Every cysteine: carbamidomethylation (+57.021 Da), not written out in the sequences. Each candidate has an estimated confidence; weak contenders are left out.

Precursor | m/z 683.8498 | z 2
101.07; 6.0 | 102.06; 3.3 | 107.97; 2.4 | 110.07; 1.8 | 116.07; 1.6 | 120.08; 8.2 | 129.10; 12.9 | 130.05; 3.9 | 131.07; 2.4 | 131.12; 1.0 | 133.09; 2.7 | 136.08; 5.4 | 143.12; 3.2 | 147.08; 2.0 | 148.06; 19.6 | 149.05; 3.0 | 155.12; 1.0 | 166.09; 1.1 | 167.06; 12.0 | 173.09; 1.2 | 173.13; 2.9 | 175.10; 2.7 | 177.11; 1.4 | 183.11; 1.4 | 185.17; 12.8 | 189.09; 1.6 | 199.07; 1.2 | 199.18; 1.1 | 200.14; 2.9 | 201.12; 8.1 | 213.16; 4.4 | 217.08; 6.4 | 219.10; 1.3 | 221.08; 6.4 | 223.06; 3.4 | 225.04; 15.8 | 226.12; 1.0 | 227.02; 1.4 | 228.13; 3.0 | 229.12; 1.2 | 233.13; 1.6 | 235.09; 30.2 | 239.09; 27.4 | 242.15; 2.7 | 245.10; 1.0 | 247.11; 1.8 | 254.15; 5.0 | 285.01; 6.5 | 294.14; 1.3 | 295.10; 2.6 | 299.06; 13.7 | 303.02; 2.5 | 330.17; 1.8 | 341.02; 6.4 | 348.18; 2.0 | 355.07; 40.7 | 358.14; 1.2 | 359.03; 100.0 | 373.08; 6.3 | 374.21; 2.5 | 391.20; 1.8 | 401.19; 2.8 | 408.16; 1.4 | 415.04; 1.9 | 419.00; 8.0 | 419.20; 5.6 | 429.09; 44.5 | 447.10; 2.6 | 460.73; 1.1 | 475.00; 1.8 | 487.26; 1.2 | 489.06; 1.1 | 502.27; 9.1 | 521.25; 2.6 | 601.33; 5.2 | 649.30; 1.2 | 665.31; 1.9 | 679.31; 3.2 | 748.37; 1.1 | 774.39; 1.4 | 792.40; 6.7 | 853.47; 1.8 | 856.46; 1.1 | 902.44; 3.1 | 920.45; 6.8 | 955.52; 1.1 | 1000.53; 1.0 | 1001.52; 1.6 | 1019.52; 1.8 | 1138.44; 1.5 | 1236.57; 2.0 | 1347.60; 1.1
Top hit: ATVM(+15.99)PYLQVLSE
Confidence: confident
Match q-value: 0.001 | Organism: Homo sapiens | Observed mass: 1365.685 Da
Fragment matches: imm. Q = 101.07, imm. E = 102.06, y1-H2O = 130.05, imm. Y = 136.08, y1 = 148.06, b2 = 173.09, y2-H2O = 217.08, y2 = 235.09, b3-H2O = 254.15, y3-H2O = 330.17, y3 = 348.18, b4-H2O = 401.19, b4 = 419.20, b6 = 679.31, b7-H2O = 774.39, b7 = 792.40, b8-CH4SO = 856.46, b8-H2O = 902.44, b8 = 920.45, b9-CH4SO = 955.52, b9-H2O = 1001.52, b9 = 1019.52

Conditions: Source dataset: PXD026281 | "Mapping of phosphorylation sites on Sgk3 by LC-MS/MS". Sample: Homo sapiens. The study maps phosphorylation sites on recombinant human Sgk3 kinase purified from two expression hosts, insect Sf9 cells and human HEK 293T cells, to check stimulation loop, turn motif and hydrophobic motif phosphorylation. Each purified protein was digested with GluC and analysed by LC-MS/MS. The sample: strain: HEK 293T cells (expression host); material: purified recombinant Sgk3 protein; extract: GluC digest. Proteolytic enzyme: Glu-C. For these measurements the instrument was Q Exactive. Where isotope peaks gave a fragment's charge, it was converted to its singly charged m/z.